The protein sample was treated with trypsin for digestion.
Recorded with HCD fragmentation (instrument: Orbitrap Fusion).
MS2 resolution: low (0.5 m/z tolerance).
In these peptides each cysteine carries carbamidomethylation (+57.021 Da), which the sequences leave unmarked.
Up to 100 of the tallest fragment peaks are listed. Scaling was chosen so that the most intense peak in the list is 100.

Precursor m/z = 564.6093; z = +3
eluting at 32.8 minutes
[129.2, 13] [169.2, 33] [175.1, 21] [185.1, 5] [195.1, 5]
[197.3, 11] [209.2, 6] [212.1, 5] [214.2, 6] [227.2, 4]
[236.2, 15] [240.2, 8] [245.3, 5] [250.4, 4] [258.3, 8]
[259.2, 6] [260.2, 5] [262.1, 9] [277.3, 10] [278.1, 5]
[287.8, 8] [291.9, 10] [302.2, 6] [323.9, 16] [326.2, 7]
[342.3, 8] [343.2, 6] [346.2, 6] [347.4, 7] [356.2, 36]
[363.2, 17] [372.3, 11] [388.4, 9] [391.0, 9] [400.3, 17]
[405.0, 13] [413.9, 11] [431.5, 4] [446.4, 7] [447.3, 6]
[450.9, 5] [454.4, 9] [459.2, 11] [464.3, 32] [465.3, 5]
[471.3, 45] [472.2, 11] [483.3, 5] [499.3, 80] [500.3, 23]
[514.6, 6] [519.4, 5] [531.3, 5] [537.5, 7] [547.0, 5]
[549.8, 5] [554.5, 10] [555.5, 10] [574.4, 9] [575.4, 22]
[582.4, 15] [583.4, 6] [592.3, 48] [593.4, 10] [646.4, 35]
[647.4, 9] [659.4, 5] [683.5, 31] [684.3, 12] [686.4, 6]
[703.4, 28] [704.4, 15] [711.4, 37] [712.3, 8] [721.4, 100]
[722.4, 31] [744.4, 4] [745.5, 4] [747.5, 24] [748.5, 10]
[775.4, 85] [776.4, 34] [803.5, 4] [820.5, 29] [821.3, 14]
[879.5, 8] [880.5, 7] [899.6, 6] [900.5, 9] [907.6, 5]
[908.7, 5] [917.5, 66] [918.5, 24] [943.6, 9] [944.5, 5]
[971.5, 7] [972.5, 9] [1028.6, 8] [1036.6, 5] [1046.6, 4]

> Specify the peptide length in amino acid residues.
Residue count: 14.

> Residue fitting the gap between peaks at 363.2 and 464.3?
Peak-to-peak difference 101.1; matches threonine (T), residue mass 101.0.

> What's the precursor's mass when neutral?
1690.806 Da. Working: subtract the proton mass 1.00728 from the m/z, then multiply by 3.

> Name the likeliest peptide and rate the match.
RGWVM[Oxidation]EPVEQTTSR, 99%

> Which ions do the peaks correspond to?
a1 129.2, y1 175.1, b2 214.2, y2 262.1, b5 2+ 323.9, y3-NH3 346.2, y3 363.2, a3 372.3, b6 2+ 388.4, b3 400.3, y8 2+ 459.2, y4 464.3, y4 iso1 465.3, a4 471.3, b4 499.3, b4 iso1 500.3, y5-H2O 574.4, y5-NH3 575.4, y5 592.3, y5 iso1 593.4, b5 646.4, b5 iso1 647.4, y6-H2O 703.4, y6 721.4, y6 iso1 722.4, b6 775.4, b6 iso1 776.4, y7 820.5, y7 iso1 821.3, y8 917.5, y8 iso1 918.5, b8 971.5, y9 1046.6

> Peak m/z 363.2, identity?
The signal at m/z 363.2 corresponds to y3, namely the last 3 residues (TSR), charge 1+.